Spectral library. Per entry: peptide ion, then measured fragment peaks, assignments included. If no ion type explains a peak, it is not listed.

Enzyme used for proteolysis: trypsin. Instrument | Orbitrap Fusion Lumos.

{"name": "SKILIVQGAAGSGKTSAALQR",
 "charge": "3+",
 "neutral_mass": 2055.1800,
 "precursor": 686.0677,
 "peakList": [[864.4941, 100, "y18 2+"], [751.4098, 69, "y16 2+"], [807.9520, 64, "y17 2+"], [216.1348, 51, "b2"], [921.0366, 45, "y19 2+"], [329.2194, 30, "b3"], [701.8749, 28, "y15 2+"], [746.4169, 25, "y7"], [637.8466, 25, "y14 2+"], [311.2085, 20, "b3-H2O"], [442.3041, 20, "b4"], [1274.6853, 18, "y14"], [1075.5881, 14, "y11"], [645.3694, 12, "y6"], [1146.6245, 11, "y12"], [198.1242, 9, "b2-H2O"], [692.8708, 8, "y15-H2O 2+"], [227.1758, 7, "int IL"], [573.8156, 7, "y12 2+"], [1402.7422, 7, "y15"], [340.2603, 6, "int ILI"], [555.3873, 6, "b5"], [609.3348, 6, "y13 2+"], [175.1195, 6, "y1"], [414.3088, 5, "a4"], [301.2245, 5, "a3"], [931.5355, 5, "y9"], [654.4573, 5, "b6"], [680.3900, 5, "prec-NH3 3+"], [199.1811, 4, "int IL-CO"]]}
Confidence: very high

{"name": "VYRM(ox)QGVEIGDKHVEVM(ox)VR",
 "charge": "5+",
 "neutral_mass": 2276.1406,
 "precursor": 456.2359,
 "peakList": [[593.3076, 100, "y10 2+"], [714.3711, 91, "y12 2+"], [649.8497, 61, "y11 2+"], [705.8666, 43, "y12-H2O 2+ iso1"], [433.5690, 35, "y11 3+"], [561.3083, 33, "y10-CH4SO 2+"], [705.3661, 33, "y12-H2O 2+"], [649.3359, 32, "y5"], [751.3574, 29, "b6"], [235.1447, 29, "a2"], [682.3721, 28, "y12-CH4SO 2+"], [443.2353, 28, "y7 2+"], [520.2927, 26, "y4"], [885.4631, 22, "y7"], [507.2833, 21, "y8 2+"], [748.4044, 21, "y6"], [617.8505, 19, "y11-CH4SO 2+"], [421.2238, 19, "y3"], [274.1880, 17, "y2"], [443.4362, 14, "prec-CH4SO 5+"], [821.4655, 14, "y7-CH4SO"], [376.1823, 13, "b6 2+"], [357.2255, 13, "y3-CH4SO"], [175.1194, 10, "y1"], [764.4106, 8, "y13 2+ iso1"], [734.3300, 7, "b6-NH3"], [765.3879, 6, "b13 2+"], [756.8760, 6, "b13-NH3 2+"], [763.9058, 6, "y13 2+"], [850.4280, 6, "b7"]]}
Confidence: very high